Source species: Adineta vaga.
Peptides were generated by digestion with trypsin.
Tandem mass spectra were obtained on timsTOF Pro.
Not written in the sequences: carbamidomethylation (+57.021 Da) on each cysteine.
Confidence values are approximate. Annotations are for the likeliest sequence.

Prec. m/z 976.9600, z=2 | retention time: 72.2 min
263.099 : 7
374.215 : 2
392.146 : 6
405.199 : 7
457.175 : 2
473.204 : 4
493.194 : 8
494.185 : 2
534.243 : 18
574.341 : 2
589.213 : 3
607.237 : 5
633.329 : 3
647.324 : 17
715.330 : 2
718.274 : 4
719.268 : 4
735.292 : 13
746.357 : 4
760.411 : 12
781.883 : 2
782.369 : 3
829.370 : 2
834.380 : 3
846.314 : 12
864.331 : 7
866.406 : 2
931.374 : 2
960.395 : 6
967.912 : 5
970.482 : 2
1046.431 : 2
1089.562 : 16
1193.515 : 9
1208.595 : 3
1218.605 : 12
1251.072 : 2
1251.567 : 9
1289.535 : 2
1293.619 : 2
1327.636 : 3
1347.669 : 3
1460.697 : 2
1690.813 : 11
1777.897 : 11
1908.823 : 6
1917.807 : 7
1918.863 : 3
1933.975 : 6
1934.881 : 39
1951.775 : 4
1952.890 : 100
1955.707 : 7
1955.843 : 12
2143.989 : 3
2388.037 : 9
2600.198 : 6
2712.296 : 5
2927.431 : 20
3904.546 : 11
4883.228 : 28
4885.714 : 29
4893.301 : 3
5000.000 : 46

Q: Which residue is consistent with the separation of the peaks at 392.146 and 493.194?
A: Observed difference: 101.048. Matching residue: threonine (T). Residue mass: 101.048.

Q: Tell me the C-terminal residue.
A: K = lysine.

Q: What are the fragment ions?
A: 1952.89 is p; 534.24 is y4; 647.32 is y5; 1089.56 is y9; 735.29 is b6; 760.41 is y6; 846.31 is b7-18; 1218.61 is y10; 1690.81 is y14; 1193.52 is b10; 493.19 is b4; 864.33 is b7; 263.10 is b2; 405.20 is y3; 392.15 is b3; 960.40 is b8-17; 607.24 is b5; 718.27 is b6-17; 1460.70 is y12; 1046.43 is b9-18; 1289.54 is b11-17

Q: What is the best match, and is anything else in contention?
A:
- FDETNQELSELLEEEK, 0.99

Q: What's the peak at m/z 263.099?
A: That's b2 at m/z 263.099, in other words the first 2 residues (FD), charge 1+.

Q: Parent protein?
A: ADP-ribosylation factor-like protein 3 (EDS130_LOCUS17289, A0A813XCF7, Adineta ricciae), residues 100 to 115; number of other genes with the same peptide: 9.